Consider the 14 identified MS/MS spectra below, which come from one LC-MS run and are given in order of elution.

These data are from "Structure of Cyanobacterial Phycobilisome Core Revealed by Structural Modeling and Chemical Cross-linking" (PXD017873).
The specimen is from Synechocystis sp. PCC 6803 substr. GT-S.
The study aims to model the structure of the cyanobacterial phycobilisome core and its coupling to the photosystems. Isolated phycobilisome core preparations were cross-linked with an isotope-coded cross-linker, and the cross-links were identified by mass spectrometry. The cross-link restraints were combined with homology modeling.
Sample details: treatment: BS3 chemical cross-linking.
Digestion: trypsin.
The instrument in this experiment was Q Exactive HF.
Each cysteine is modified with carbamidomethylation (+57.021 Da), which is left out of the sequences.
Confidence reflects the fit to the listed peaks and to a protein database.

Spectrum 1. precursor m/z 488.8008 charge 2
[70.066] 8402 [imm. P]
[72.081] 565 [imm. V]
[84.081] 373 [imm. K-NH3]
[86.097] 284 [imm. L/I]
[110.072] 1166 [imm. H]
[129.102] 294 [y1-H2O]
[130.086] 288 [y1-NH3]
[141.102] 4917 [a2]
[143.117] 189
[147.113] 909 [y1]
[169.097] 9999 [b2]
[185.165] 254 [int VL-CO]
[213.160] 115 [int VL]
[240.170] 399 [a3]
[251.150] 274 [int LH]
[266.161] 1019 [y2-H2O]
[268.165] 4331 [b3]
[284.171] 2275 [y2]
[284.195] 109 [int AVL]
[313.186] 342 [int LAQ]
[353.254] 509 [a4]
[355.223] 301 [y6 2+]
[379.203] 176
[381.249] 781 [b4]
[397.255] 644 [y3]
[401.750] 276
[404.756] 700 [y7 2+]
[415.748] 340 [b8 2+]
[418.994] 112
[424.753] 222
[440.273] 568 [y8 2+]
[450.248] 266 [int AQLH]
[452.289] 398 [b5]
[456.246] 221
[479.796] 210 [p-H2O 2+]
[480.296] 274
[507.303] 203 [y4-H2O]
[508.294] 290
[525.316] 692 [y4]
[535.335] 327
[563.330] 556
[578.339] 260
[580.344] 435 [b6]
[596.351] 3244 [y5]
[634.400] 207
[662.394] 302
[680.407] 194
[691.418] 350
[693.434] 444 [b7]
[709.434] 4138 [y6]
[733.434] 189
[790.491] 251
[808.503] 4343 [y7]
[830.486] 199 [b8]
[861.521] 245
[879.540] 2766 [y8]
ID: PAVLAQLHK (strong, 90%)

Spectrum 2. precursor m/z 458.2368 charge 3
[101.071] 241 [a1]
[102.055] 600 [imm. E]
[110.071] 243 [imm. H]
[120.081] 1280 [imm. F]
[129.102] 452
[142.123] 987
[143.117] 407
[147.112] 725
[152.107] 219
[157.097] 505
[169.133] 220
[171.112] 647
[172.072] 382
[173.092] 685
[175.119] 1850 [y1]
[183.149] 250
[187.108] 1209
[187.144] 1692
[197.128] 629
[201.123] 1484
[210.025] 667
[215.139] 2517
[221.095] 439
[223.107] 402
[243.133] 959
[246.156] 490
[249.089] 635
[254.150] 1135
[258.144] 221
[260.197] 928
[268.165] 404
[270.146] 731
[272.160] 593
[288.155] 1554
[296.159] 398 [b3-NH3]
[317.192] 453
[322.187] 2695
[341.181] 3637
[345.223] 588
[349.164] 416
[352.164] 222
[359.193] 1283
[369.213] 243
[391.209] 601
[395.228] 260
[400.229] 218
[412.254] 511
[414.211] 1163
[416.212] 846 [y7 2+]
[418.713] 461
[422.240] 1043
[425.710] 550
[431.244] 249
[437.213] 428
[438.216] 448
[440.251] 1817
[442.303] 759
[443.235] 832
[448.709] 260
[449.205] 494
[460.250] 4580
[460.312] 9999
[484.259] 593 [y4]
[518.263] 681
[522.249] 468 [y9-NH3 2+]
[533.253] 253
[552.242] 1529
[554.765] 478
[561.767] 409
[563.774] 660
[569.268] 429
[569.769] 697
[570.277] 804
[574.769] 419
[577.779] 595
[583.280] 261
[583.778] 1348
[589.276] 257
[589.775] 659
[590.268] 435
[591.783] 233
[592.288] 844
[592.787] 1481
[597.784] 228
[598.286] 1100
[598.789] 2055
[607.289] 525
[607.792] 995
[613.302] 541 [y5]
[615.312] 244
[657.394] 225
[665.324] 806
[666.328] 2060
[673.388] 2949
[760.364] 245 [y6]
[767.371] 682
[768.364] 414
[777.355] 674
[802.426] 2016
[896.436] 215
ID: QALQTAFETAHR (strong, 90%)

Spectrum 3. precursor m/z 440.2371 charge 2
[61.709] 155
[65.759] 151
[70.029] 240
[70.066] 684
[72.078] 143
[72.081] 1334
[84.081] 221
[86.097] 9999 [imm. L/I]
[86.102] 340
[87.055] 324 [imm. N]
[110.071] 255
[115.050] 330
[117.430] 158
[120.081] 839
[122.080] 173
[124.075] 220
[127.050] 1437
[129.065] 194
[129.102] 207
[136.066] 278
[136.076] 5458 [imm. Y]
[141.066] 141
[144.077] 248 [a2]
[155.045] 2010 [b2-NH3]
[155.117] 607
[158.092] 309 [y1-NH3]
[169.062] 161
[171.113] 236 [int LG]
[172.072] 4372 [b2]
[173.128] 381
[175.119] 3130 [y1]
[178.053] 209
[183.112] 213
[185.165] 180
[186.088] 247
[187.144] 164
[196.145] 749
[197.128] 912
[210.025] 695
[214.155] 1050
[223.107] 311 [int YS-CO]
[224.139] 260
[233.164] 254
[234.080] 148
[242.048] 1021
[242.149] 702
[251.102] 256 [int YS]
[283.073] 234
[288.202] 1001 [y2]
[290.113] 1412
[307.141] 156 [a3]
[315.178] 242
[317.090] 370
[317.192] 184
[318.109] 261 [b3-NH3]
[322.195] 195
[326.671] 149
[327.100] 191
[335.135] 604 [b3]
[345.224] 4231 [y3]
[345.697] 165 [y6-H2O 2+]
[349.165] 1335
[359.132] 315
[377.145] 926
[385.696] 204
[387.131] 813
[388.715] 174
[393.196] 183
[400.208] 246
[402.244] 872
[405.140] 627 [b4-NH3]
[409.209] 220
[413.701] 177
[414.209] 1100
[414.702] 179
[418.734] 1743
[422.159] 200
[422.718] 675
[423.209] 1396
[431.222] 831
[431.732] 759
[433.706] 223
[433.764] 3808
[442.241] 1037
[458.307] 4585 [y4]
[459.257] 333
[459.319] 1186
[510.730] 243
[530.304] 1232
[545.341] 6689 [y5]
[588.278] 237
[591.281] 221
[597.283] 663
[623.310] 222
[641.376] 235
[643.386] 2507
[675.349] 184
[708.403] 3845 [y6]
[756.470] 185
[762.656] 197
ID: GNYSLGIR (very strong, 99%)

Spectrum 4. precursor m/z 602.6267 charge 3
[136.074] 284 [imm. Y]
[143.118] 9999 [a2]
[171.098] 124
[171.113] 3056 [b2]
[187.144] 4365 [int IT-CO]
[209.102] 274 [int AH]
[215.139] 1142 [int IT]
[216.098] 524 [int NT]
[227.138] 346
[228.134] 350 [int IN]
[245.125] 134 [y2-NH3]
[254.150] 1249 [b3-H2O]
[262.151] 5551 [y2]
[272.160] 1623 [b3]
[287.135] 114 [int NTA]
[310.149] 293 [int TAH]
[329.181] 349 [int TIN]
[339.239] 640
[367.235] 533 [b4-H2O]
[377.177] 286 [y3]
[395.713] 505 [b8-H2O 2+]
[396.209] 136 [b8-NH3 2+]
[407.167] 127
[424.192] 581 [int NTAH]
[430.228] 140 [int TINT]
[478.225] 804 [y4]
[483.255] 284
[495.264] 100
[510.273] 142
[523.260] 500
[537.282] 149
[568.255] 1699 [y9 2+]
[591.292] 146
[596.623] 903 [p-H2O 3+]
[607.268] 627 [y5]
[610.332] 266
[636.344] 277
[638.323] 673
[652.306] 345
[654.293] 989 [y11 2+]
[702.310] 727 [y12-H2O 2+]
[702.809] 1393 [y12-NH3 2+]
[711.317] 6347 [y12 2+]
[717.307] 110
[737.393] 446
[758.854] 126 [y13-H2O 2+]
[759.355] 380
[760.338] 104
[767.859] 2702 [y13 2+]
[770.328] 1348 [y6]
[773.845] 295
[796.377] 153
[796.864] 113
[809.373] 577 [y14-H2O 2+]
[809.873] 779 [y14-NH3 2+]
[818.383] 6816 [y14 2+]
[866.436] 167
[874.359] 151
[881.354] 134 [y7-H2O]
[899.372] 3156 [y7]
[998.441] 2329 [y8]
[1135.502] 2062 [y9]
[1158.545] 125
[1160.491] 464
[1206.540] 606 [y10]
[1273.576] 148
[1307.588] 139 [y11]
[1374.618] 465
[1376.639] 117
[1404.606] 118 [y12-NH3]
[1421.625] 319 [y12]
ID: GITINTAHVEYETDSR (very strong, 99%)

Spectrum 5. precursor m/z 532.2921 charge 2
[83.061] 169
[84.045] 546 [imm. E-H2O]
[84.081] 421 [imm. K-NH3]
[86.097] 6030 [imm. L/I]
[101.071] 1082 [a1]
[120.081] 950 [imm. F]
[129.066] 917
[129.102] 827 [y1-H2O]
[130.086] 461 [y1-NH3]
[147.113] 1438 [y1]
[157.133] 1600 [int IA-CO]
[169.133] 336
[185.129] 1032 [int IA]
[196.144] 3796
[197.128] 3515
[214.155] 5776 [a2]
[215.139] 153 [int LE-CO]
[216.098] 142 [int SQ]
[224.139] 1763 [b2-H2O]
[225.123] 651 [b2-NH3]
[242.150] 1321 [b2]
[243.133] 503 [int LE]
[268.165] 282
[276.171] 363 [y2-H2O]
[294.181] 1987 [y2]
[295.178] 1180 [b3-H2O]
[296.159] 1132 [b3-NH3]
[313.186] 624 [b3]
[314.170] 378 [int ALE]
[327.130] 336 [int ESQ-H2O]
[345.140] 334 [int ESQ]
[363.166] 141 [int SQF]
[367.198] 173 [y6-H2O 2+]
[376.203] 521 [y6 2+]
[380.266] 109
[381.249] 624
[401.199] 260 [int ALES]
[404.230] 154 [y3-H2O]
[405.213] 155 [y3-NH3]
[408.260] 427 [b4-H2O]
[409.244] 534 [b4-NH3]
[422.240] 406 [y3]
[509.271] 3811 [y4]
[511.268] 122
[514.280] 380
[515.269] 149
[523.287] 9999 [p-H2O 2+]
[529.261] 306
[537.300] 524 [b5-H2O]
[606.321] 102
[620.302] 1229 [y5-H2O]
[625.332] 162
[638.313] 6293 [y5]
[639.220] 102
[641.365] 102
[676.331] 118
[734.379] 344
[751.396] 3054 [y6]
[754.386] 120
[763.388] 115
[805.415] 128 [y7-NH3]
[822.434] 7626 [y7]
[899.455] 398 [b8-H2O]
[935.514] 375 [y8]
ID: QIALESQFK (very strong, 99%)

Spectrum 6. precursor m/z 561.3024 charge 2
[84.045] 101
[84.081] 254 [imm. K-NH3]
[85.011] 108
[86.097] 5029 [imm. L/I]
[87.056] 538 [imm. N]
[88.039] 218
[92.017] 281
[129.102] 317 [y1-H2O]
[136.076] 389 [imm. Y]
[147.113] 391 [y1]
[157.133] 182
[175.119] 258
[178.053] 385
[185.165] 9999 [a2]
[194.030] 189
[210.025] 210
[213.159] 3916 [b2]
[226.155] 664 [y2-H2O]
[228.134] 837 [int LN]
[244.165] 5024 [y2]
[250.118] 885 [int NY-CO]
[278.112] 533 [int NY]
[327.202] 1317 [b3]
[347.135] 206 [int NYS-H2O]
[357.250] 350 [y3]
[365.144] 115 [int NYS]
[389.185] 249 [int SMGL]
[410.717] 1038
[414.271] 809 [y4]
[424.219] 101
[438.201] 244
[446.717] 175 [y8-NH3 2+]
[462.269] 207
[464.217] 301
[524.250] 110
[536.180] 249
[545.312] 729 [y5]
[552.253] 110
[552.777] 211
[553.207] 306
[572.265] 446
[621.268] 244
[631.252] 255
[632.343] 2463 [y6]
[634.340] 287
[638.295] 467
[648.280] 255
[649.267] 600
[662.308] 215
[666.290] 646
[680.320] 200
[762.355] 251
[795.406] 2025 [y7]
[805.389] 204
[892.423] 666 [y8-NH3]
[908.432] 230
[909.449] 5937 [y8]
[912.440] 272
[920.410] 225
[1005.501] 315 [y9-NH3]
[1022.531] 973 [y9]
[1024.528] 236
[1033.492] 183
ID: VLNYSMGLPK (very strong, 99%)

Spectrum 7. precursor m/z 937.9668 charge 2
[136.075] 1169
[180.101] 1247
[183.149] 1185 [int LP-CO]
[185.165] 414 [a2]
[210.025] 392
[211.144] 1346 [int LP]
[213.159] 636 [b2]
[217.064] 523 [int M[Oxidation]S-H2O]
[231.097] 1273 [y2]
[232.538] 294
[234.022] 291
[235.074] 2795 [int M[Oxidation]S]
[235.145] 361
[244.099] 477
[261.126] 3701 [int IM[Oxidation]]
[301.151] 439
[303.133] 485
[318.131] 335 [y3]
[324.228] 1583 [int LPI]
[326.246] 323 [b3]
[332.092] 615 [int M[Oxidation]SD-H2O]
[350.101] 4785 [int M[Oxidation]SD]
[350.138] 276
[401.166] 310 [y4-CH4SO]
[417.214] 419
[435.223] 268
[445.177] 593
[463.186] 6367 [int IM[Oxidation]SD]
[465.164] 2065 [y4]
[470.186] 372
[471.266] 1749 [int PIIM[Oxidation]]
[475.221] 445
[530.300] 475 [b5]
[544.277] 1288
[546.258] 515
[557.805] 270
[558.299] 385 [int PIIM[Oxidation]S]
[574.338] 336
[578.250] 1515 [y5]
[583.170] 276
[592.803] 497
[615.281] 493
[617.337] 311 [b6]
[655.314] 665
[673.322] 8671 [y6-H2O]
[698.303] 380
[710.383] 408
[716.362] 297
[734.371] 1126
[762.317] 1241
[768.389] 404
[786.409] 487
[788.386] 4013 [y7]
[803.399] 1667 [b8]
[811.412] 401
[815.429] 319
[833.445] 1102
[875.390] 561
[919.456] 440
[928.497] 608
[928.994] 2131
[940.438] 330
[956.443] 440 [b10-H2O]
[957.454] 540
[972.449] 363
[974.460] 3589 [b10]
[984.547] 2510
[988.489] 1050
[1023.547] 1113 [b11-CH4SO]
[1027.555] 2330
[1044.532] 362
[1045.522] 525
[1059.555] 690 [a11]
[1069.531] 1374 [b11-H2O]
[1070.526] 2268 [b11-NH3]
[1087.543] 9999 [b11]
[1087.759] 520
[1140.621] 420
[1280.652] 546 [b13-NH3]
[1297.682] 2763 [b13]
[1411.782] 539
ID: VLIM[Oxidation]GSGEGNLPIIM[Oxidation]SDP (very strong, 99%)

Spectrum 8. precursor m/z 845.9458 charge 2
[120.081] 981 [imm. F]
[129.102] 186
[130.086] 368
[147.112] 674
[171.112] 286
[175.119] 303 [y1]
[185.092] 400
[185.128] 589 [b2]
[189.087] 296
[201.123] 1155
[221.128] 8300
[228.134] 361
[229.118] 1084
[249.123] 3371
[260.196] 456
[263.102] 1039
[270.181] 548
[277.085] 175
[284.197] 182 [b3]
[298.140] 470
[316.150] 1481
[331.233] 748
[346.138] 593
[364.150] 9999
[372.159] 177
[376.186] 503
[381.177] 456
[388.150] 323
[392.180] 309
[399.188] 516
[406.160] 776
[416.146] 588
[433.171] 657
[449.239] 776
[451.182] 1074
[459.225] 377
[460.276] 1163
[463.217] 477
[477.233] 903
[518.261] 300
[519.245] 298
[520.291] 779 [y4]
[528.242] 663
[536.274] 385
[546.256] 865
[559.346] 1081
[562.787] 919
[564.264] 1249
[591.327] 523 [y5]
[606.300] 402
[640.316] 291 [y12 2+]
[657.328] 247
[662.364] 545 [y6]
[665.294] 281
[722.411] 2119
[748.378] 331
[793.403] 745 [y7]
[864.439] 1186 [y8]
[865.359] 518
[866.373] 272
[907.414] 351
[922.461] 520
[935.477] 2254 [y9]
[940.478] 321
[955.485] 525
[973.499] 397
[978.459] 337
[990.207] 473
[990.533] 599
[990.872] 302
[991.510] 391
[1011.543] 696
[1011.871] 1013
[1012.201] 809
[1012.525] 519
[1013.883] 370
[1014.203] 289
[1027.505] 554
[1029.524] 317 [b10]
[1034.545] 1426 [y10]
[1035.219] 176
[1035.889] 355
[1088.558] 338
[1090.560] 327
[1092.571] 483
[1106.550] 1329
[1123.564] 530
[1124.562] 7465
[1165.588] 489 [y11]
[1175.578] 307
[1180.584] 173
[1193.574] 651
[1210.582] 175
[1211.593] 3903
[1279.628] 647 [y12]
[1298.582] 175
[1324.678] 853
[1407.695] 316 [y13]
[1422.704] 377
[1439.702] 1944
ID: ALVQNMVAAMAAPTFR (strong, 90%)

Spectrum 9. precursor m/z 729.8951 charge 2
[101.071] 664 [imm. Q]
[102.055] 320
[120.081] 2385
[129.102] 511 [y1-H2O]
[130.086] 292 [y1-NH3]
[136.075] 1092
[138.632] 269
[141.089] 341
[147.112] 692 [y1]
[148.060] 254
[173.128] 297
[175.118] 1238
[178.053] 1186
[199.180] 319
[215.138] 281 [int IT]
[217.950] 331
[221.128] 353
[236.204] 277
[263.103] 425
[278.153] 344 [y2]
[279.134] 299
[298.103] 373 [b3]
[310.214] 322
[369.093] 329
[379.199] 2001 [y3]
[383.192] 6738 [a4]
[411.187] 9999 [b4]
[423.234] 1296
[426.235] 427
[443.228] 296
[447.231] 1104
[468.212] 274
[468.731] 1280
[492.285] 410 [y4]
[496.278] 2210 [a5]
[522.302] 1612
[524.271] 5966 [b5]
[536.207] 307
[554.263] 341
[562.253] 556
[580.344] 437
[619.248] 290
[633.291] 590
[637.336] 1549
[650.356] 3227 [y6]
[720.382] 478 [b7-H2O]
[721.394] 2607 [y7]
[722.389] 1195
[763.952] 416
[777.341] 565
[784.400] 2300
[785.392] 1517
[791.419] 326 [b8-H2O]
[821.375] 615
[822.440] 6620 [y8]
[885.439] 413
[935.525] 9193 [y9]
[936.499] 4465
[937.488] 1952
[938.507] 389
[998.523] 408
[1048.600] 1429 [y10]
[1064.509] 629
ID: [Gln->pyro-Glu]-QADLIITAGTITMK (very strong, 99%)

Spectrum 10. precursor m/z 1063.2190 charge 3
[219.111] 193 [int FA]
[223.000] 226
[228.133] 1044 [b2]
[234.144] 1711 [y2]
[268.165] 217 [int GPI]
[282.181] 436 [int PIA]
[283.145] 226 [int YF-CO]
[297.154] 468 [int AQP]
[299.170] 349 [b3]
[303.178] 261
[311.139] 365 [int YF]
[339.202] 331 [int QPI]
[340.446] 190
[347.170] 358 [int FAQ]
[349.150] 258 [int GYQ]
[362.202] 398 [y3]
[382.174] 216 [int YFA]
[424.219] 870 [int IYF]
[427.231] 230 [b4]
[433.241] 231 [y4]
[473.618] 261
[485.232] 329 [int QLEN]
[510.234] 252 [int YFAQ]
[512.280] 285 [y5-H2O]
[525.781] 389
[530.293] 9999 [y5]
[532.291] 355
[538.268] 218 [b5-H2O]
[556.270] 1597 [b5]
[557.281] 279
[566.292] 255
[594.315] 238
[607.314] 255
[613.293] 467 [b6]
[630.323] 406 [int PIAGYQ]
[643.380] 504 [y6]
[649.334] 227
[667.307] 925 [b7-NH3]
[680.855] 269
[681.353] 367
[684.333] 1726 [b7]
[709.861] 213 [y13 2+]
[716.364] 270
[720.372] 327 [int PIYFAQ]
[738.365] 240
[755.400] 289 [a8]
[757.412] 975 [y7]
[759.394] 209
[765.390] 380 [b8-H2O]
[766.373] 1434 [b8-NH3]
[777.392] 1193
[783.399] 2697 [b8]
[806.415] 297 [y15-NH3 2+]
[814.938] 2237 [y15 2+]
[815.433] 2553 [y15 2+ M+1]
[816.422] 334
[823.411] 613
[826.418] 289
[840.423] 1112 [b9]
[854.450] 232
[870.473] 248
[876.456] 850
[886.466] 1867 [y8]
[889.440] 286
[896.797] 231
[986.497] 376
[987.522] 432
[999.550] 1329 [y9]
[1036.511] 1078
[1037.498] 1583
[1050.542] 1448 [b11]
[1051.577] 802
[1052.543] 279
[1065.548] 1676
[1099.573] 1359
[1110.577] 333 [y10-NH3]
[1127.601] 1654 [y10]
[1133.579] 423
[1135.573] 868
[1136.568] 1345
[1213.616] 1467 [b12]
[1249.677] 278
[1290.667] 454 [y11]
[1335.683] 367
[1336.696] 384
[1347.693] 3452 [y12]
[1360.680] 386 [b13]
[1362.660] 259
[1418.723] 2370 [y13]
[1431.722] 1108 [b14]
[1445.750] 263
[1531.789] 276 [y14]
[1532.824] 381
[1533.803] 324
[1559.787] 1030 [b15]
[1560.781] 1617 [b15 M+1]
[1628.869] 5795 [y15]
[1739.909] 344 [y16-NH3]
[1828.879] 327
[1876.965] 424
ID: NIAQEGAVGPIYFAQPIAGYQLENLPAQSK (very strong, 99%)

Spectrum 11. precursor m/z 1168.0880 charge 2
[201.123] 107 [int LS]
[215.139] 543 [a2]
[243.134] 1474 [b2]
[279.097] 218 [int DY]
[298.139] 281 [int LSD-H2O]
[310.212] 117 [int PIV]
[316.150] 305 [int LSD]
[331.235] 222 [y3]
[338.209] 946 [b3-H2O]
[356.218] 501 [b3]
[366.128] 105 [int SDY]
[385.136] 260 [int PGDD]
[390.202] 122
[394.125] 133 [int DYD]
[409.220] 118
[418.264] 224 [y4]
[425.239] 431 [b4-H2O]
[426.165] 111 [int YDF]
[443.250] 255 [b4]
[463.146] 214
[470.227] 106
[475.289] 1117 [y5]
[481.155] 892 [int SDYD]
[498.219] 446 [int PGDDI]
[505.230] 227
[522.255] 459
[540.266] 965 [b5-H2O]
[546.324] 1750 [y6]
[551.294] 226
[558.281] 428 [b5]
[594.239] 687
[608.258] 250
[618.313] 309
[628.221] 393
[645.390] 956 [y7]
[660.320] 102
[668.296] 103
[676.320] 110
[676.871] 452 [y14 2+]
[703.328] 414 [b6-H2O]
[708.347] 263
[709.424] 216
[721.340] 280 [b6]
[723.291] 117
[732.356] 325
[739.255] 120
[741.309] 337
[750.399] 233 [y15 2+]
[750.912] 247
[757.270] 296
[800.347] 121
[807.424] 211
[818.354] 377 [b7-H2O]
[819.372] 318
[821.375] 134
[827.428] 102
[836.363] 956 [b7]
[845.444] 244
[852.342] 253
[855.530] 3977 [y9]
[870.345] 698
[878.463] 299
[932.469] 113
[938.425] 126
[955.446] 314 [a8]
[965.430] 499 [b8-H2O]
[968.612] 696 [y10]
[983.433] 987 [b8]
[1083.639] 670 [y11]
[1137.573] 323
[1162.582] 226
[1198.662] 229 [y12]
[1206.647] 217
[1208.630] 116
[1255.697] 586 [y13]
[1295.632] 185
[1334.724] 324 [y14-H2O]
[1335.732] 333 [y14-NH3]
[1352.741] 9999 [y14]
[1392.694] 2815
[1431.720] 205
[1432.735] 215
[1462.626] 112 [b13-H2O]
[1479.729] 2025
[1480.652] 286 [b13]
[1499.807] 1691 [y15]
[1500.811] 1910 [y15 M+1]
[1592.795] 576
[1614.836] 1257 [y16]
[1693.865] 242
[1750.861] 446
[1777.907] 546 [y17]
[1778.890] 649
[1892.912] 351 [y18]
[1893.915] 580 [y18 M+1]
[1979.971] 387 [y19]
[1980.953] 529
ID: ELLSDYDFPGDDIPIVAGSALK (very strong, 99%)

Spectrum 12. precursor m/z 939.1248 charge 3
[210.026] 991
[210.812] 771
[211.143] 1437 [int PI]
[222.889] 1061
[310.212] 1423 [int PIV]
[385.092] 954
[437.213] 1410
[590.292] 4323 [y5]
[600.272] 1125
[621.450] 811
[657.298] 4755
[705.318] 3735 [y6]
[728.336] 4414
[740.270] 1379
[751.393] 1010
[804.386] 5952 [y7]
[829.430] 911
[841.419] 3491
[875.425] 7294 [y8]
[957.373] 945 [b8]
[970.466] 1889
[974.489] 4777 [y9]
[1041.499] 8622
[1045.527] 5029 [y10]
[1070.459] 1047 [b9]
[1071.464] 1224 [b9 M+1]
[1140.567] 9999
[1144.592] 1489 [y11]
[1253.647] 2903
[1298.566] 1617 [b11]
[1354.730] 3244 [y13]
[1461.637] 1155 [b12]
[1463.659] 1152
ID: FQM[Oxidation]SFQDGLIDYPIVAVAVDGEQTR (strong, 90%)

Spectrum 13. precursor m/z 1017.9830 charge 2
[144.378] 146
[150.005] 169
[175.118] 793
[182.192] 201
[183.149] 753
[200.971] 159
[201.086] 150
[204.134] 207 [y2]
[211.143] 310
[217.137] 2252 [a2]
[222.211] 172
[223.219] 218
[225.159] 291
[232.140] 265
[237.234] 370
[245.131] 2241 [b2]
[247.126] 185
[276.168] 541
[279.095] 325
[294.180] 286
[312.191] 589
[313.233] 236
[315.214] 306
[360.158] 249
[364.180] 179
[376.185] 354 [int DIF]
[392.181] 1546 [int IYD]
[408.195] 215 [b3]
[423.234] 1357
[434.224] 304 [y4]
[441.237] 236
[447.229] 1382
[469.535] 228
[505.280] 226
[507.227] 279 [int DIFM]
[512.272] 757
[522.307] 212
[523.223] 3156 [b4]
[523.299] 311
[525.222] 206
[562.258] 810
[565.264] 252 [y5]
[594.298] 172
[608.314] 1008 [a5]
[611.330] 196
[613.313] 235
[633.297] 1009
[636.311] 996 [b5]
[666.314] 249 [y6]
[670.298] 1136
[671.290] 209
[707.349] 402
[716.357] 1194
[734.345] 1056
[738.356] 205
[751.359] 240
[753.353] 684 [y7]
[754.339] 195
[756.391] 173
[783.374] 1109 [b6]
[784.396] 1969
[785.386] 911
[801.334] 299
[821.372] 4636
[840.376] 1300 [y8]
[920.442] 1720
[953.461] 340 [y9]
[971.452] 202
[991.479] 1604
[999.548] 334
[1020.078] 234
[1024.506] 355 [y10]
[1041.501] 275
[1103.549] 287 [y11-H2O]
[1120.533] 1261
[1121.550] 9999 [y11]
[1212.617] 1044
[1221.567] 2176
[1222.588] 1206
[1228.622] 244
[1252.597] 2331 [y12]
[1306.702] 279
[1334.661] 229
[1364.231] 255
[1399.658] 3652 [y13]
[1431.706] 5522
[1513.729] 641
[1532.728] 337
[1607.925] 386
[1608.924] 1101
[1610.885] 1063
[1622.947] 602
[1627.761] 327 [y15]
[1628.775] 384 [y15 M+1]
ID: MIYDIFMPALSSTMTEGK (very strong, 99%)

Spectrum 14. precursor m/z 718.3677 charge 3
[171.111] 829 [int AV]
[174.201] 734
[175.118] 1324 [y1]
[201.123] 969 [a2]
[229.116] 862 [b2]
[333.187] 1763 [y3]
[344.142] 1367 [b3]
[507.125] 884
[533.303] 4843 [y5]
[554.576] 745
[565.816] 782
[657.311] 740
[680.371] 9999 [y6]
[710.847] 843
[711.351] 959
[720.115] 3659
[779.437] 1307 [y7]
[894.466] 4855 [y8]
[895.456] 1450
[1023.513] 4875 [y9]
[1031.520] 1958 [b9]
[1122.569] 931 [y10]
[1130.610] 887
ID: EVDKPFLMAVEDVFSITGR (very strong, 99%)